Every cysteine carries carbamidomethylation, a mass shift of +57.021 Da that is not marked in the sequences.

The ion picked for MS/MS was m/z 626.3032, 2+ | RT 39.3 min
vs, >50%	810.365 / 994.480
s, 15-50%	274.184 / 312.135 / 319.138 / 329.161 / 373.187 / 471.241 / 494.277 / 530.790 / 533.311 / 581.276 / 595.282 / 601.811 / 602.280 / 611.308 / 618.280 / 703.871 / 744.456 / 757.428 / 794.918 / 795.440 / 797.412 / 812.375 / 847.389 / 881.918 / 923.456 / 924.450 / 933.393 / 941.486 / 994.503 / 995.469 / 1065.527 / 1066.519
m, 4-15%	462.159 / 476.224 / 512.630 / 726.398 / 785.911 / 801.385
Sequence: WAAIYEEDVR [confident, 99%]
PTMs: none | Monoisotopic mass: 1250.5932 Da | Precursor error: -1.0 ppm | Cleavages seen: 5 of 9 | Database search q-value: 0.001 | Source protein: CpXC domain-containing protein (NEF87_001368, A0ABY6HNJ2) | Location: 220-229 | Neutral mass: 1250.592 Da | Order not shown by the fragments: Y5-D8, V9-R10
Fragment matches: {"274.184": "y2 +VR", "810.365": "y6", "923.456": "y7 +I", "994.480": "y8 +A", "1065.527": "y9 +A", "329.161": "b3 +WAA"}

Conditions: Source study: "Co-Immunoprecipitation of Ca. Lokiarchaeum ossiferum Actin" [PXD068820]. Sample species: Candidatus Lokiarchaeum ossiferum. Sample details: material: formaldehyde-crosslinked cell lysate; treatment: anti-Lokiactin antibody pull-down; extract: immunoprecipitation, on-bead digest. Digestion protease: trypsin. Source instrument: timsTOF HT.